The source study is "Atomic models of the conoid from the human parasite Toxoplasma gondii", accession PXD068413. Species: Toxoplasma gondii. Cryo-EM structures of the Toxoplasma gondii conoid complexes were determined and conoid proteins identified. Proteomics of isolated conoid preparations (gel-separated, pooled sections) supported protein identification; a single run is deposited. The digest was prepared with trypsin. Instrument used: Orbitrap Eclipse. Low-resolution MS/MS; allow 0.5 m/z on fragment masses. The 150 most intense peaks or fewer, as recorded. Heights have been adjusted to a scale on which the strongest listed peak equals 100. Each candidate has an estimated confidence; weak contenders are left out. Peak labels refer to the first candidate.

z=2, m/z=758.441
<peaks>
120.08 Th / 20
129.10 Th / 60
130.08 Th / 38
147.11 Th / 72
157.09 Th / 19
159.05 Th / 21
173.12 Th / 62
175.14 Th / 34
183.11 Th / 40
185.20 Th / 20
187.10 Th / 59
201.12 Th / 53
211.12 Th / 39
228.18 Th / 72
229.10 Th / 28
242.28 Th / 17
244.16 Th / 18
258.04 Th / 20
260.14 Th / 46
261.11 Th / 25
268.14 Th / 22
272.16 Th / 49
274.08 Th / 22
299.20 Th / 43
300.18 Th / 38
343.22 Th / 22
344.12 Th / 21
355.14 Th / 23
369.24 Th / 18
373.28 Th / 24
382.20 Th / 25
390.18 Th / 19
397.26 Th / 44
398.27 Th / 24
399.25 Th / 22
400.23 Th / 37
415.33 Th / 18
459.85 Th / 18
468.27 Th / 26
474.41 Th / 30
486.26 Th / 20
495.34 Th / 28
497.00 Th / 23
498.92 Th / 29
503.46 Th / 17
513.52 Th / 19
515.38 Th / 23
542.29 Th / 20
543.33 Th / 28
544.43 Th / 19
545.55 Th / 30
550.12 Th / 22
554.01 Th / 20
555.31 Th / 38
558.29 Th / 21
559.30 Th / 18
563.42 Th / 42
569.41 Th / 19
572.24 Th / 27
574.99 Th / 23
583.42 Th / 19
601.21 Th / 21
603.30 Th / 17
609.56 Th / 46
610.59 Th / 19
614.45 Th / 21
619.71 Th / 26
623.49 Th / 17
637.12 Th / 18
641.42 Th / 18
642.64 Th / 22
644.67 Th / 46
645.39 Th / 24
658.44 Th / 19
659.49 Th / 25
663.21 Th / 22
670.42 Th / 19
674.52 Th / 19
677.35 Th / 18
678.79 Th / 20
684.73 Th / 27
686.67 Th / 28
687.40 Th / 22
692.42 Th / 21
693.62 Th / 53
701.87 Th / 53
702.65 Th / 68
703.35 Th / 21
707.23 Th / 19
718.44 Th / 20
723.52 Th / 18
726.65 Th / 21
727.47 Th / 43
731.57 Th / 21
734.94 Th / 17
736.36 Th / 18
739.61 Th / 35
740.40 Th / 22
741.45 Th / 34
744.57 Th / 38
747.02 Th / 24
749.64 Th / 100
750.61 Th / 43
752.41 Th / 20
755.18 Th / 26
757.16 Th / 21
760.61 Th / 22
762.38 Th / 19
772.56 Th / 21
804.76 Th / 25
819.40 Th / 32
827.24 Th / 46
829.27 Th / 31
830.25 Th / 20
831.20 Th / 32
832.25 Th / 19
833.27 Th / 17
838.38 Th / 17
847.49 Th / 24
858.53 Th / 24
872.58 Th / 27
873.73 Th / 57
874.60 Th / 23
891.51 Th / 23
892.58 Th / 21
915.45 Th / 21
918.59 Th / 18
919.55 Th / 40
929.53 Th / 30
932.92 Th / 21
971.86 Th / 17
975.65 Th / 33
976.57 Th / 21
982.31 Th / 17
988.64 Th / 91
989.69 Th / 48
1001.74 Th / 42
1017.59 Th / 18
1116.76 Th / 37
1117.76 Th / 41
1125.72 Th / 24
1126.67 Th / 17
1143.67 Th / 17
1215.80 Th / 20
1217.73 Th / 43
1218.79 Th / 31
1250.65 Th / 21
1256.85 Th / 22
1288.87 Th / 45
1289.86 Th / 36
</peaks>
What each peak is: 147.11 y1 +K, 260.14 y2 +L, 373.28 y3 +L, 474.41 y4 +T, 658.44 y6 +LA, 873.73 y8 +NT, 1001.74 y9 +K, 1116.76 y10 +D, 1217.73 y11 +T, 609.56 y11(2+), 1288.87 y12 +A, 701.87 y13(2+) +N, 228.18 b2 +IN, 299.20 b3 +A, 400.23 b4 +T, 515.38 b5 +D, 858.53 b8 +KNT, 1143.67 b11 +LAT, 129.10 y1-H2O, 641.42 y6-NH3, 211.12 b2-NH3, 382.20 b4-H2O, 749.64 p-H2O(2+), 874.60 y8 iso1, 1218.79 y11 iso1, 1289.86 y12 iso1
Plausible peptides: {"INATDKNTLATLLK": "99%"}
Elemental formula: C66H118N18O22 | Cleavages seen: 11 of 13 | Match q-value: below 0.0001 | Species: Toxoplasma gondii | Precursor neutral mass: 1514.867 Da